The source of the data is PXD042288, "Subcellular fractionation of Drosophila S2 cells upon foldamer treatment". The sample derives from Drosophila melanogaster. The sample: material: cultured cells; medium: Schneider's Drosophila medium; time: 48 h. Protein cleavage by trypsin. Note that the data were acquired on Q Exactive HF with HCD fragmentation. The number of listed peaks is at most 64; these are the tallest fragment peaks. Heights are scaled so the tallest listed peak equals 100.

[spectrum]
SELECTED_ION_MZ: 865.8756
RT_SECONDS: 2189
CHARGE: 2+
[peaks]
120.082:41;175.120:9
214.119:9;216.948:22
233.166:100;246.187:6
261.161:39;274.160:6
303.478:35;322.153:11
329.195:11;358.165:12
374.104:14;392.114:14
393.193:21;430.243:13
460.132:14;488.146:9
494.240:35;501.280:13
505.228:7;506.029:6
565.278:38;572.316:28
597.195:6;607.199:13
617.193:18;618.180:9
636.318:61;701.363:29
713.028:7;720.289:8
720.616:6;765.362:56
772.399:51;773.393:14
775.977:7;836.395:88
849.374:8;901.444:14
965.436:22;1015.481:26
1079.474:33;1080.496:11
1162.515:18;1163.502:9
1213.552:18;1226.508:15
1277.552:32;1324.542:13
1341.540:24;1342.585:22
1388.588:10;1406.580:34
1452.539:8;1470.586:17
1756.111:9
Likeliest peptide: FIEDM[Oxidation]NEAEAATAM[Oxidation]R
Assignment confidence: 0.99
Chemical formula: C70H111N19O28S2 | Calculated mass: 1729.7287 Da | Error: +4.6 ppm | Matched intensity: 74% | Cleavages seen: 13 of 14 | Protein: Ubiquitin carboxyl-terminal hydrolase (Usp14, Q9VKZ8) | Observed mass: 1729.737 Da | Order taken from the database: F1-I2
What each peak is:
120.08 → imm. F
175.12 → y1
233.17 → a2
261.16 → b2
322.15 → y2
329.20 → y3-CH4SO
374.10 → int EDM[Oxidation]-H2O
392.11 → int EDM[Oxidation]
393.19 → y3
430.24 → y4-CH4SO
494.24 → y4
501.28 → y5-CH4SO
505.23 → b4
565.28 → y5
572.32 → y6-CH4SO
636.32 → y6
701.36 → y7-CH4SO
765.36 → y7
772.40 → y8-CH4SO
836.40 → y8
901.44 → y9-CH4SO
965.44 → y9
1015.48 → y10-CH4SO
1079.47 → y10
1162.52 → y11-CH4SO
1226.51 → y11
1277.55 → y12-CH4SO
1341.54 → y12
1406.58 → y13-CH4SO
1470.59 → y13